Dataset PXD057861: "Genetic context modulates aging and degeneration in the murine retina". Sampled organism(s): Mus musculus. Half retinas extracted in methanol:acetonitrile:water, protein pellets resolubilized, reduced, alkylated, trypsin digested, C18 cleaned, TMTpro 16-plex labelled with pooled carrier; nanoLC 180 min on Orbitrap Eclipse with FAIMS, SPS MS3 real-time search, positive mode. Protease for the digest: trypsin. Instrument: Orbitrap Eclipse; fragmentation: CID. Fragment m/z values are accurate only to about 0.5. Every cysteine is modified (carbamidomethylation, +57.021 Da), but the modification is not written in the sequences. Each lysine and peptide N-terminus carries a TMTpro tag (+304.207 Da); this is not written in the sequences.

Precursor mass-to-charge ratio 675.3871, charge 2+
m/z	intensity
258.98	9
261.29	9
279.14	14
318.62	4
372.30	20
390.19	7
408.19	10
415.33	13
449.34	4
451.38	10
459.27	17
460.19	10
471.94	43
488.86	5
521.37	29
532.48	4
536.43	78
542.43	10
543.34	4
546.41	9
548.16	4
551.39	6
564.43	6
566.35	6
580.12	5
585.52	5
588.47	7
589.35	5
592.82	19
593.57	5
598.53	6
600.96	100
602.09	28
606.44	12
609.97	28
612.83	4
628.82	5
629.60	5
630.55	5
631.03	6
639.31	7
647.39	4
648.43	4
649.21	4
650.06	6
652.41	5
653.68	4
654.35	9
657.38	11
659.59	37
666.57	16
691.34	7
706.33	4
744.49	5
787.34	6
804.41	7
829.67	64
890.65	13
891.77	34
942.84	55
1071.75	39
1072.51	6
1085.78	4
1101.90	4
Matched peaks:
mz,ion
261.29,y2-H2O
279.14,y2
390.19,y3-H2O
408.19,y3
415.33,b2-H2O
521.37,y4
546.41,b3
659.59,b4
666.57,precursor-H2O(2+)
691.34,y6
829.67,b6
942.84,b7
1071.75,b8
Putative peptide: AGLLGLLEEM
Estimated confidence: 99%
Alternative assignments: none found
Modified residues: only the fixed ones; Formula: C54[13C]7H105N11[15N]2O18S; Theoretical neutral mass: 1348.7597 Da; Intensity explained: 33%; Cleavages seen: 5 of 9; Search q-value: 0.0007; Precursor neutral mass: 1348.760 Da